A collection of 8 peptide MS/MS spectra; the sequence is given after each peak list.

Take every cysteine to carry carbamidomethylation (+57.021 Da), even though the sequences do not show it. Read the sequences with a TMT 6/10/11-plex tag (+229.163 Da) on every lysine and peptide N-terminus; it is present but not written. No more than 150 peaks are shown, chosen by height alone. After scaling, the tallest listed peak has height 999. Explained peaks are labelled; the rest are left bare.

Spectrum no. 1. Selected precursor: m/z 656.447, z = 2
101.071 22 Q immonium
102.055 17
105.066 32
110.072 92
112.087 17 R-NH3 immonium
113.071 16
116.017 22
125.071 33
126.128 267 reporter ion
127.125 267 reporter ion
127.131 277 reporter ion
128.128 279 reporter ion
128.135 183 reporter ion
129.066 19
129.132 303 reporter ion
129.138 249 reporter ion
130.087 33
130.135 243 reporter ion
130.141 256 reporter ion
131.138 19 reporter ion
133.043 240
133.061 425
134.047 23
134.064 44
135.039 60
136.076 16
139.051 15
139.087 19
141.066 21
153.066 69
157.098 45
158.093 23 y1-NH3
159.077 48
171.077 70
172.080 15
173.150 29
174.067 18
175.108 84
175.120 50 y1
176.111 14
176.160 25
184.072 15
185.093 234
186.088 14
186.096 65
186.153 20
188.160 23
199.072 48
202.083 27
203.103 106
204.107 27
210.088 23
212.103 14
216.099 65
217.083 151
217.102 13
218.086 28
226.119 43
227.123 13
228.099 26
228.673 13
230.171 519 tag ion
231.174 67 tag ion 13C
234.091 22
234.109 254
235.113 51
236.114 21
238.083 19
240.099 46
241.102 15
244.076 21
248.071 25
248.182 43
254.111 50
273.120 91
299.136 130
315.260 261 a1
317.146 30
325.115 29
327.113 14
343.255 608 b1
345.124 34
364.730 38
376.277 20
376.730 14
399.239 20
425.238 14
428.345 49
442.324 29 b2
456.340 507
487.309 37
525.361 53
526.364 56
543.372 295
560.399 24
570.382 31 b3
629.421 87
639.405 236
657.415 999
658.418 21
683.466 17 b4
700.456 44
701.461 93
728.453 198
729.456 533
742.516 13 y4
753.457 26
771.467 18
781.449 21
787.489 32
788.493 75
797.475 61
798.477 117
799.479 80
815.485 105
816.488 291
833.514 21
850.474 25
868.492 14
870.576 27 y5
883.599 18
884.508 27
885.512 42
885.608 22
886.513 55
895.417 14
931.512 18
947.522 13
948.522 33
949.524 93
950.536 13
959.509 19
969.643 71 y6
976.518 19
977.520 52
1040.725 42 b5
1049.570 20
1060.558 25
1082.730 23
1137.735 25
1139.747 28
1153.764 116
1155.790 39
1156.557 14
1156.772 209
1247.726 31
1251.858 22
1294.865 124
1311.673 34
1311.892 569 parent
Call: IVQLKPR
Est. probability: 90%
Order not fixed by the main ion series: none

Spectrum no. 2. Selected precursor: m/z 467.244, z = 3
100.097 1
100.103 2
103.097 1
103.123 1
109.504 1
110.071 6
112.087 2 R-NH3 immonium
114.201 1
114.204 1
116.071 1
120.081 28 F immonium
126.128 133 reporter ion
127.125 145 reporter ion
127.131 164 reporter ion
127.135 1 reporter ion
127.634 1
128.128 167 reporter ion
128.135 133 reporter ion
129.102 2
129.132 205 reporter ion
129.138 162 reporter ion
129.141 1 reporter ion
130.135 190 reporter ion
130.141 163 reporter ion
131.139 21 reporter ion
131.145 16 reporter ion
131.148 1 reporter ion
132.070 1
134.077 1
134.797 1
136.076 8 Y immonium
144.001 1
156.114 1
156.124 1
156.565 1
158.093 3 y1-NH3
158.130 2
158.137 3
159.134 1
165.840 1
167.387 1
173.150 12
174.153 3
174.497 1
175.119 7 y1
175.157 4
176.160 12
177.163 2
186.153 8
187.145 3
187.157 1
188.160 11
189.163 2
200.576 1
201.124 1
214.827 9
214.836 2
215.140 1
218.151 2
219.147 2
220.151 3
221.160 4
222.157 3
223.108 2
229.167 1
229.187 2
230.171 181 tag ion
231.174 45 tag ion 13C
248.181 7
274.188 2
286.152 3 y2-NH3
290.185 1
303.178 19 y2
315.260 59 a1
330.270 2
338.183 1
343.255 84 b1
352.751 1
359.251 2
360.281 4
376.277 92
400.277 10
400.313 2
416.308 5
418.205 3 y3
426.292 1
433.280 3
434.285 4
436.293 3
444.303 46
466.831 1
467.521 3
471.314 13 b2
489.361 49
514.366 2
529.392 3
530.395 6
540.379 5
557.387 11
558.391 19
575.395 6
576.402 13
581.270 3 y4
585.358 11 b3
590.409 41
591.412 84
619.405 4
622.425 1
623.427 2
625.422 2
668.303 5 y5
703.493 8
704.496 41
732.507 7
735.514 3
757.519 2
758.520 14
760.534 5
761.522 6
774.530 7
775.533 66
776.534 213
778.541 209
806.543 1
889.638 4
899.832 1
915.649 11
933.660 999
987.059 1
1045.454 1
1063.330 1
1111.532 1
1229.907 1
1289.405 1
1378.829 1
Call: LQNFSYDQR
Est. probability: 90%
Taxon: Homo sapiens | Order not fixed by the main ion series: none

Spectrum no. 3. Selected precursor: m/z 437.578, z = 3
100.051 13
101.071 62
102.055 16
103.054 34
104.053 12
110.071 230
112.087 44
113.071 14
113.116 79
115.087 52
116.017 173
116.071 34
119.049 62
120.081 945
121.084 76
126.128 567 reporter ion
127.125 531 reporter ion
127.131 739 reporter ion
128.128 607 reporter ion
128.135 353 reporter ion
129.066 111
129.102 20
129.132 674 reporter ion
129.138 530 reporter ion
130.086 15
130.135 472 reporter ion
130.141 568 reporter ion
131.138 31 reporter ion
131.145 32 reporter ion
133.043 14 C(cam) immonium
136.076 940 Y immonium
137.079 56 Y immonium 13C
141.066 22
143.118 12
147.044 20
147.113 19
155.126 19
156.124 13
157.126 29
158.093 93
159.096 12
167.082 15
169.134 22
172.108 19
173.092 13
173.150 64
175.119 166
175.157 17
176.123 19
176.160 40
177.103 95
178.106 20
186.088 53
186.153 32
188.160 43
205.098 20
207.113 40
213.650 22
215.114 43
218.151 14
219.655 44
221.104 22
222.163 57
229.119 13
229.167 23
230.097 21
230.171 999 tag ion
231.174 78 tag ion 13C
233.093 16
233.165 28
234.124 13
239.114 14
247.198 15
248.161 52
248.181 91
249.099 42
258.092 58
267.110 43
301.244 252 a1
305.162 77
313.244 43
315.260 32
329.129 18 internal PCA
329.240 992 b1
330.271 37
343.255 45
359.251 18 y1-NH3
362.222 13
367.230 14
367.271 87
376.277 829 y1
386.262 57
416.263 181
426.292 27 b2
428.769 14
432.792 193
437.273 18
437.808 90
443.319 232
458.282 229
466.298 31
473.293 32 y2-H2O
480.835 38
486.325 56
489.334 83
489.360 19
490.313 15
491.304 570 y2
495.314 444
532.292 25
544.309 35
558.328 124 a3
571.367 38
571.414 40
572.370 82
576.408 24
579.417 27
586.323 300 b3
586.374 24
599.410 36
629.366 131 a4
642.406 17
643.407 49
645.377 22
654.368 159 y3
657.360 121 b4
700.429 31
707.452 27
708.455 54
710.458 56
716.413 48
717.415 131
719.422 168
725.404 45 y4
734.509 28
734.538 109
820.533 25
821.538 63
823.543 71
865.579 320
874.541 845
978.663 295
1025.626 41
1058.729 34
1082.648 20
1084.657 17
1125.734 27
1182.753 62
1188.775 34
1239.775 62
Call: VPCAYDK
Est. probability: 99%
Taxon: Homo sapiens | Order not fixed by the main ion series: none

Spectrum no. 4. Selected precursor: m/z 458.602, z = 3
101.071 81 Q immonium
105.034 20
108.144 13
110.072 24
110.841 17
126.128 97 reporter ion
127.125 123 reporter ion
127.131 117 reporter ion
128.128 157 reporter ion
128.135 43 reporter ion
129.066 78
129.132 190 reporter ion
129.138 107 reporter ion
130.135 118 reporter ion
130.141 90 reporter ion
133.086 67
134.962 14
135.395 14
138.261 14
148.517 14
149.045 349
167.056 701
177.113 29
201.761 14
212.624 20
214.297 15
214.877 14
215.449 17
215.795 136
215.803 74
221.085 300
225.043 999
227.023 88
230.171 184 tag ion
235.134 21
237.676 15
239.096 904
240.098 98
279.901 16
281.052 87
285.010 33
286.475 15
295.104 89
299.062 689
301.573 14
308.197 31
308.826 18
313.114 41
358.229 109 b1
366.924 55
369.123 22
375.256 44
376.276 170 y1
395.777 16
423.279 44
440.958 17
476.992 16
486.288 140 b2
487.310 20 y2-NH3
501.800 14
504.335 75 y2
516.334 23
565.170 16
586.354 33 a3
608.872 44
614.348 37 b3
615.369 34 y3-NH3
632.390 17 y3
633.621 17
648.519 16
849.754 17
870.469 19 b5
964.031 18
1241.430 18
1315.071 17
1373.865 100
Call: QQQQQQK
Est. probability: 90%
Order not fixed by the main ion series: none

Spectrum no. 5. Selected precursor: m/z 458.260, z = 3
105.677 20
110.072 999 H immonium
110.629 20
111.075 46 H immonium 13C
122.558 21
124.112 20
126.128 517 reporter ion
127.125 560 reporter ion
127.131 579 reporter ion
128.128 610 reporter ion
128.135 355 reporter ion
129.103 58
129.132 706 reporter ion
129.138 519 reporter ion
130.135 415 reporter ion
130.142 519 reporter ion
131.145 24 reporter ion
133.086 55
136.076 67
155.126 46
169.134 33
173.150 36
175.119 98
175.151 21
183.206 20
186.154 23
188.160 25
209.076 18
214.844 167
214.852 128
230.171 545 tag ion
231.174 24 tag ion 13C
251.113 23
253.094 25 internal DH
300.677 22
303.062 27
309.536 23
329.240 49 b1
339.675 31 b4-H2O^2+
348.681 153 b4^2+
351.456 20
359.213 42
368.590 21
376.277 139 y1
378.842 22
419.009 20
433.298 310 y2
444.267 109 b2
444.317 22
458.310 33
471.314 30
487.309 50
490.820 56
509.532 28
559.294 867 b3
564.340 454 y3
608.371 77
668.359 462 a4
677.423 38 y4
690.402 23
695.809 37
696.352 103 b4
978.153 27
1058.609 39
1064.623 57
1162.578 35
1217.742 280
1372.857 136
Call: VDDHLMGK
Est. probability: 99%
Taxon: Homo sapiens | Order not fixed by the main ion series: none

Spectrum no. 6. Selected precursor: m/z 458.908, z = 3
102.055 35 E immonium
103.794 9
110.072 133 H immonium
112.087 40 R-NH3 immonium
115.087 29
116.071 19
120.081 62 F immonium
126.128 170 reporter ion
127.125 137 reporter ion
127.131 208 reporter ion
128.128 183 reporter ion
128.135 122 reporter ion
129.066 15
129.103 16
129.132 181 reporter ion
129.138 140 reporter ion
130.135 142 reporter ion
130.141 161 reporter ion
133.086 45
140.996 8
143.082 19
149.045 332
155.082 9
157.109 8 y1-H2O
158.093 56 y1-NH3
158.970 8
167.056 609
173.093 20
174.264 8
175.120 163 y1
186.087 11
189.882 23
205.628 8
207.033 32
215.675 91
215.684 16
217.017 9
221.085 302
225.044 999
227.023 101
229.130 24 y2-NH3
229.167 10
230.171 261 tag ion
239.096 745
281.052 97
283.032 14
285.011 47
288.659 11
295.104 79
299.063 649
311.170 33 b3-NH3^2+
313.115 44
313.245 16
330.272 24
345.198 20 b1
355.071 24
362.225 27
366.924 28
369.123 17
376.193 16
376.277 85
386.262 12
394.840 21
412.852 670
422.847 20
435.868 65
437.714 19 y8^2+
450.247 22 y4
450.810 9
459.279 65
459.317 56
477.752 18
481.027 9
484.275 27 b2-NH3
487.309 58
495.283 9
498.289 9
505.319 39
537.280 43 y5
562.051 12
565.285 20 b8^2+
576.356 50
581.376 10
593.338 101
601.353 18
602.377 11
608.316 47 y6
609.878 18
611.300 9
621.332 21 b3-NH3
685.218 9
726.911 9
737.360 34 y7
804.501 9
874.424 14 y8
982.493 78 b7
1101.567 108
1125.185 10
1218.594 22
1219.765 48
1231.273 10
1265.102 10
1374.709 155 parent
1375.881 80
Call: DRHEASGFAR
Est. probability: 90%
Taxon: Homo sapiens | Order not fixed by the main ion series: none

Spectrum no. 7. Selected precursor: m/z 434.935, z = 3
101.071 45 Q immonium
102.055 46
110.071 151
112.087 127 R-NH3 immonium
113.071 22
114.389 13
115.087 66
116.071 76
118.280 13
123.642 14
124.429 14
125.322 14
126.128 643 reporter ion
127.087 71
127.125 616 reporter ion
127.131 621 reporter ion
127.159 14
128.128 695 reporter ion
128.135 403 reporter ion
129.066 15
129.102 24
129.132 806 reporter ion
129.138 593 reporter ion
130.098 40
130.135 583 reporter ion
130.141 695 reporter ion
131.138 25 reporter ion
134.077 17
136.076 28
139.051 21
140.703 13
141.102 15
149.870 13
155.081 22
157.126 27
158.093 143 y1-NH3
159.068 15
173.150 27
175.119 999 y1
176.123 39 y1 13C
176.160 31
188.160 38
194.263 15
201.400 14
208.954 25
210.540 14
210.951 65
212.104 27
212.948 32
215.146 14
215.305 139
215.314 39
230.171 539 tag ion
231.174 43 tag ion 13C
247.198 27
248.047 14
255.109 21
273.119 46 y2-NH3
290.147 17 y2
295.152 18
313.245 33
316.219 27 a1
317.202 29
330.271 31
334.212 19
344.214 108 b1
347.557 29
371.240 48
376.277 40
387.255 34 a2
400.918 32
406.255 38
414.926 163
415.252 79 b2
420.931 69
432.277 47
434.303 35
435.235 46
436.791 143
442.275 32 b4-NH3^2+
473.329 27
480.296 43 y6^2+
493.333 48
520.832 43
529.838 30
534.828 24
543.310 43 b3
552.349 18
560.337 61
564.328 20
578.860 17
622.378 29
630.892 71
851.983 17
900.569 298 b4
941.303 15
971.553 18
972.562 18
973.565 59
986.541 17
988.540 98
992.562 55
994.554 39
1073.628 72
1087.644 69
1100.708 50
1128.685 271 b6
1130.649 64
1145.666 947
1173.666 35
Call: NAQKIDR
Est. probability: 95%
Taxon: Homo sapiens | Order not fixed by the main ion series: none

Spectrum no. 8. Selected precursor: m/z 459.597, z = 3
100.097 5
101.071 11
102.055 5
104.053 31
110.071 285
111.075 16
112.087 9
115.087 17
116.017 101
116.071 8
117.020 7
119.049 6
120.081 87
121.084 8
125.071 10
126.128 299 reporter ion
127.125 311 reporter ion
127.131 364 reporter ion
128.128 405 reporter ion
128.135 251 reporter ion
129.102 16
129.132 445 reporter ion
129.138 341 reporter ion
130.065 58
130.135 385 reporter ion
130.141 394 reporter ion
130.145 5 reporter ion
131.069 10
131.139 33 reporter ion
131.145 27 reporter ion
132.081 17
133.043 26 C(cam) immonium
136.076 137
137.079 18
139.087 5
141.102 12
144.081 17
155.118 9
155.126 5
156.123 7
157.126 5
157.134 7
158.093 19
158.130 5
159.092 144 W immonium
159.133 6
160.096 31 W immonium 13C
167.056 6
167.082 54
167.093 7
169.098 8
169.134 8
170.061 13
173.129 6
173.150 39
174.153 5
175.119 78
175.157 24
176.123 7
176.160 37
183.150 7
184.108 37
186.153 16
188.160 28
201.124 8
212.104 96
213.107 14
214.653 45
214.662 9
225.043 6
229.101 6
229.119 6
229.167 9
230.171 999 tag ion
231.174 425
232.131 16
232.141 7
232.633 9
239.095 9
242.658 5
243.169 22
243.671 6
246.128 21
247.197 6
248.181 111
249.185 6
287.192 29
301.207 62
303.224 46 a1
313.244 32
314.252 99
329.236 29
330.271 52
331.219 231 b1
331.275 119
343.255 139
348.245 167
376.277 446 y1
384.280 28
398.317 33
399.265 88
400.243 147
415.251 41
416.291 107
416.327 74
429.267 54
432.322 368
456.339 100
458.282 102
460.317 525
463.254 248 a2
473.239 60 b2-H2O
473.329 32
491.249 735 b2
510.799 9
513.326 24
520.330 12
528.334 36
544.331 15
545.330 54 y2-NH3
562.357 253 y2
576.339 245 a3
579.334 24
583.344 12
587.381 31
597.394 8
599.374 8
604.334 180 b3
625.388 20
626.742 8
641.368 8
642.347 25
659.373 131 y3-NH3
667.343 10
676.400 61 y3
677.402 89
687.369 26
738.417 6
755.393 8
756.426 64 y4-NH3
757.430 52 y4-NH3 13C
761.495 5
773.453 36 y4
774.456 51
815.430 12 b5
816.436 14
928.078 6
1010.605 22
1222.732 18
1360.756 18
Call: TCIPNWK
Est. probability: 99%
Taxon: Homo sapiens | Order not fixed by the main ion series: none

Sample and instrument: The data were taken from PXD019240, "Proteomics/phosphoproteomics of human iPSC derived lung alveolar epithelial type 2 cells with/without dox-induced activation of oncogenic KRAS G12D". Taxon: Homo sapiens. Digestion protease: trypsin. Acquired on Q Exactive HF-X. The peak lists were processed by MaxQuant, which moves fragments of known charge to their 1+ m/z.